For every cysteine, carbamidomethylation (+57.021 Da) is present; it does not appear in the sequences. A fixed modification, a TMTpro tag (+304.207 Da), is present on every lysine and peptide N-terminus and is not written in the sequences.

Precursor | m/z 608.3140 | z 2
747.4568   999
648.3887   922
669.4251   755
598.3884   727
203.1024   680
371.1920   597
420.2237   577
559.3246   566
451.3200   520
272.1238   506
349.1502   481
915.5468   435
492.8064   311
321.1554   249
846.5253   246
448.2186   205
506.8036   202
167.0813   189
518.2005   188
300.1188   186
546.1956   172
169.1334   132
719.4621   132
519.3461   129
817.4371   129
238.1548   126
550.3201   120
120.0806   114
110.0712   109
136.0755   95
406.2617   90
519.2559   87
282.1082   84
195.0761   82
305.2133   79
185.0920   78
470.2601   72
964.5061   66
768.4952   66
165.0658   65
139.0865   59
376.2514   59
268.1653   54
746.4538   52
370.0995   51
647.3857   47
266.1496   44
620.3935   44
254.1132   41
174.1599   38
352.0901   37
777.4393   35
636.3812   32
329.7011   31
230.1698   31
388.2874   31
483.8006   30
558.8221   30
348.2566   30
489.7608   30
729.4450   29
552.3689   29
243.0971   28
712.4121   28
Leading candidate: TLEVVS[Phospho]PS
Probability: 0.99
Could also be: -
Modified residues: phosphorylation on S6
Elemental formula: C44[13C]7H88N9[15N]2O20P
Monoisotopic mass: 1214.6120 Da
Mass error: +1.2 ppm
Intensity explained: 46%
Backbone bonds with an ion: 6 of 7
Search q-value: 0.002
Protein: Microtubule-associated protein 1B (Map1b, P14873)
Protein positions: 1312-1319
Peptide ends: one end was not made by the enzyme
Peak annotations: {"y2 +PS": 203.1024, "y3 +S[Phospho]": 370.0995, "b1 +T": 406.2617, "b2 +L": 519.3461, "b3 +E": 648.3887, "b4 +V": 747.4568, "b5 +V": 846.5253, "y2-H2O": 185.0920, "y3-H3PO4": 272.1238, "y3-H2O": 352.0901, "y4-H3PO4": 371.1920, "y5-H3PO4": 470.2601, "b4-H2O": 729.4450, "b6-H3PO4": 915.5468, "a3": 620.3935, "a4": 719.4621, "parent-H3PO4 2+": 559.3246, "tag ion": 305.2133}

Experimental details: Species of origin: Mus musculus. Recorded for this sample: extract: streptavidin-enriched biotinylated proteins. The enzyme used for digestion was trypsin. MS2 fragmentation method: HCD.